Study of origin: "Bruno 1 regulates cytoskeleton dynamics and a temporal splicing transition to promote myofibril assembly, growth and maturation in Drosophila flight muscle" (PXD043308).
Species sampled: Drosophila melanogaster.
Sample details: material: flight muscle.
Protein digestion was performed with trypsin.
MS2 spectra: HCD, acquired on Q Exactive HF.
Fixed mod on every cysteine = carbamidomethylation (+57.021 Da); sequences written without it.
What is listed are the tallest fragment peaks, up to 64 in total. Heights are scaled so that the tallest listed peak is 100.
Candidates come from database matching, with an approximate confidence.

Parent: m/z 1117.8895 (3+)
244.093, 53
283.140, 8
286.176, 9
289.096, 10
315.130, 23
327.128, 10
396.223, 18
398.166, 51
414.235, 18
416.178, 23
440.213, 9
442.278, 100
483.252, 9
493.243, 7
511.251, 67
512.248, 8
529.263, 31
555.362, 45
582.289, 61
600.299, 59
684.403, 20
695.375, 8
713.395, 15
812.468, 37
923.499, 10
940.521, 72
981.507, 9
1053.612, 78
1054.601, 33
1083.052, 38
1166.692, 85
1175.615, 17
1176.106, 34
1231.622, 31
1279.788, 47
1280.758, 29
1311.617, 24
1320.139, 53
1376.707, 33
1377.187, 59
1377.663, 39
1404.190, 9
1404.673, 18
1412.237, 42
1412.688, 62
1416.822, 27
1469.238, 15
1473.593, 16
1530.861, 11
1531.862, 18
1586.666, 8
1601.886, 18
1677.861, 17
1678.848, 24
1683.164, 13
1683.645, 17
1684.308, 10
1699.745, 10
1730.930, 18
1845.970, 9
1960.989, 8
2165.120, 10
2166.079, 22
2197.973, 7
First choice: DAGATLAICQWGFDDEANHLLLQQELPAVR (0.99)
Elemental formula: C147H227N41O47S
Precursor neutral mass: 3350.647 Da
Order taken from the database: D1-G3, C9-Q10, G12-F13, P27-R30
What each peak is:
  442.278 y4
  555.362 y5
  684.403 y6
  812.468 y7
  940.521 y8
  1053.612 y9
  1166.692 y10
  1279.788 y11
  1416.822 y12
  1530.861 y13
  1601.886 y14
  1730.930 y15
  1845.970 y16
  923.499 y16^2+
  1960.989 y17
  2165.120 y19
  1083.052 y19^2+
  1176.106 y20^2+
  1320.139 y22^2+
  244.093 b3
  315.130 b4
  416.178 b5
  529.263 b6
  600.299 b7
  713.395 b8
  1231.622 y21-NH3^2+
  1311.617 y22-NH3^2+
  398.166 b5-H2O
  511.251 b6-H2O
  582.289 b7-H2O
  695.375 b8-H2O
  286.176 internal-ATL
  289.096 internal-CQ
  1531.862 y13 isotope